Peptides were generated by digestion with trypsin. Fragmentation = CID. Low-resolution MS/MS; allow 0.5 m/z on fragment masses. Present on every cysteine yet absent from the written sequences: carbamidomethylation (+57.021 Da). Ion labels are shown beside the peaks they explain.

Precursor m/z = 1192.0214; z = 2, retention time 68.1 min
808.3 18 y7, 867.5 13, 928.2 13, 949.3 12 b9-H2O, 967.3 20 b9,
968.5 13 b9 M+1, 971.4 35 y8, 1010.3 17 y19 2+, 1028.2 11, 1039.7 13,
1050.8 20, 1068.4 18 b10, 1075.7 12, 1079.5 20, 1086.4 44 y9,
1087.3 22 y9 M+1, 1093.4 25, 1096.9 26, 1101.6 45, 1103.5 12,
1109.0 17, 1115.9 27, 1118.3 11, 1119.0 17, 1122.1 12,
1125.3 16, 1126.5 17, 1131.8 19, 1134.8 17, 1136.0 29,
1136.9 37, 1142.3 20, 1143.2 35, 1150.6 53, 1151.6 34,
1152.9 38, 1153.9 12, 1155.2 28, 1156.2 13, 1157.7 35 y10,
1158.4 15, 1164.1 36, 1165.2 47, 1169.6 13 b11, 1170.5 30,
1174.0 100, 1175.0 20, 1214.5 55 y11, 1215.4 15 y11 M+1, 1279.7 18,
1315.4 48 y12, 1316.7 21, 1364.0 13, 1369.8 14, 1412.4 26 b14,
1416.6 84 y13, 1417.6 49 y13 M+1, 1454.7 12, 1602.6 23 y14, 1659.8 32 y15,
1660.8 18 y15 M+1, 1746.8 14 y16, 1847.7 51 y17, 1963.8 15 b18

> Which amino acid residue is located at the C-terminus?
Residue: lysine (K).

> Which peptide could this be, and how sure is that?
1) YTVGDTSGWTTGADYTTWASDK	99%

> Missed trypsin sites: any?
Zero.

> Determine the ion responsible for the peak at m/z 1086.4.
At m/z 1086.4 the ion is y9, which denotes the last 9 residues (DYTTWASDK), charge 1+.

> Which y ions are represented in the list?
y7, y8, y9, y10, y11, y12, y13, y14, y15, y16, y17 and y19.

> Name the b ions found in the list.
b9, b10, b11, b14 and b18.